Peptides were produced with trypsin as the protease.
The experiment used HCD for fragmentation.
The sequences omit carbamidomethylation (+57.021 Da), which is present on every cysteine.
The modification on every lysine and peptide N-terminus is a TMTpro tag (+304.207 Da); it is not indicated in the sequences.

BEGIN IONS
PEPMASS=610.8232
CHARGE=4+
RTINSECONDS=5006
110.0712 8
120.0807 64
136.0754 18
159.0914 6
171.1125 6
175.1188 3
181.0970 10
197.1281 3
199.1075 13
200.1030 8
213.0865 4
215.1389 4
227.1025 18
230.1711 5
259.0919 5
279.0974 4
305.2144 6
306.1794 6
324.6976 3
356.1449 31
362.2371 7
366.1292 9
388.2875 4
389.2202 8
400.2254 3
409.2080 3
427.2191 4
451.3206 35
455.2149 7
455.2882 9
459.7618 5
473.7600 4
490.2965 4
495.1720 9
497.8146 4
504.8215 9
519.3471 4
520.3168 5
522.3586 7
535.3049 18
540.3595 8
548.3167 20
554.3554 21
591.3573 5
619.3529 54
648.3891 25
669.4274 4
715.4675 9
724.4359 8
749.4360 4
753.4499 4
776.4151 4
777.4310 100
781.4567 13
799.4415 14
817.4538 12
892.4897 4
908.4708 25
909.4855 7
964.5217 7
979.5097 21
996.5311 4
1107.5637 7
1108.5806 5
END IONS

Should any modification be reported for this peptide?
Yes, as follows: oxidation on M11.

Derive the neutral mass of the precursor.
Mass (neutral) 2439.264 Da, computed as (m/z − 1.00728) × 4.

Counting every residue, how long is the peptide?
The peptide is 16 residues long.

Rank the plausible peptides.
GWAPTFLGYSM[+15.9949]QGLCK (confident)

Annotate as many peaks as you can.
immonium F (120.0807), immonium Y (136.0754), immonium W (159.0914), whole tag (305.2144), y(2)++ (306.1794), b(1) (362.2371), y(1) (451.3206), a(2) (520.3168), b(2) (548.3167), a(3) (591.3573), b(3) (619.3529), y(3) (724.4359), y(4) (781.4567), b(5)-H2O (799.4415), b(5) (817.4538), y(5)-NH3 (892.4897), b(6) (964.5217)

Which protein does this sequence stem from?
Solute carrier family 25 member 3 (SLC25A3, Q00325), residues 122 to 137.

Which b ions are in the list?
b1, b2, b3, b5 and b6.

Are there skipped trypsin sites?
No missed sites.